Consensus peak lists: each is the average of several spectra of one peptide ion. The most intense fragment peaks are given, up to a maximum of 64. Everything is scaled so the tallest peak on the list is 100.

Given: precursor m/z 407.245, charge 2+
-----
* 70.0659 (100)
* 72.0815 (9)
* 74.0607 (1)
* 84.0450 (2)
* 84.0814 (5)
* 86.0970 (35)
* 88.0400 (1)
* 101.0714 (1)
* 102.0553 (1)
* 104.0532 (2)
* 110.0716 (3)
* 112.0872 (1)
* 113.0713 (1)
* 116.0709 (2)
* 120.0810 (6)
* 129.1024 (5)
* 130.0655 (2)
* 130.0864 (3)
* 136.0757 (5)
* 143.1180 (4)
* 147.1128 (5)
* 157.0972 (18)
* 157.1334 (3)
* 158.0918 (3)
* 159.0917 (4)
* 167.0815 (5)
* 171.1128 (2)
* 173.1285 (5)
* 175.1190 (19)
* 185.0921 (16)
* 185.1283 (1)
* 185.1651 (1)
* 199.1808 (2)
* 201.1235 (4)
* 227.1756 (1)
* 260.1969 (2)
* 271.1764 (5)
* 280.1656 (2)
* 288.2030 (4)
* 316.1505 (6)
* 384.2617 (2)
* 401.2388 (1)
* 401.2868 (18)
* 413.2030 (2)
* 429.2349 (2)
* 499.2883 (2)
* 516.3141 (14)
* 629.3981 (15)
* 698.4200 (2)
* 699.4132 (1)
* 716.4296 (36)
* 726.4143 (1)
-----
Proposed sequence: PSIDLLR
Assignment confidence: 99%
PTMs: none; Calculated mass: 812.4756 Da; Explained intensity: 81%; Bond coverage: 6 of 6; Source protein: Penicillin-binding protein activator LpoA (lpoA, P45464); Location: 150-156
What each peak is: 175.1190 (y1) | 288.2030 (y2) | 401.2868 (y3) | 516.3141 (y4) | 629.3981 (y5) | 716.4296 (y6) | 185.0921 (b2) | 413.2030 (b4) | 158.0918 (y1-NH3) | 271.1764 (y2-NH3) | 384.2617 (y3-NH3) | 499.2883 (y4-NH3) | 698.4200 (y6-H2O) | 167.0815 (b2-H2O) | 280.1656 (b3-H2O) | 157.0972 (a2) | 173.1285 (SI-CO internal) | 199.1808 (LL-CO internal) | 201.1235 (SI internal) | 227.1756 (LL internal) | 316.1505 (SID internal) | 429.2349 (SIDL internal) | 70.0659 (imm. P) | 86.0970 (imm. L/I) | 88.0400 (imm. D) | 112.0872 (imm. R-NH3) | 699.4132 (y6-H2O M+1)

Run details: Sample origin: Escherichia coli. Tandem mass spectra were obtained by HCD.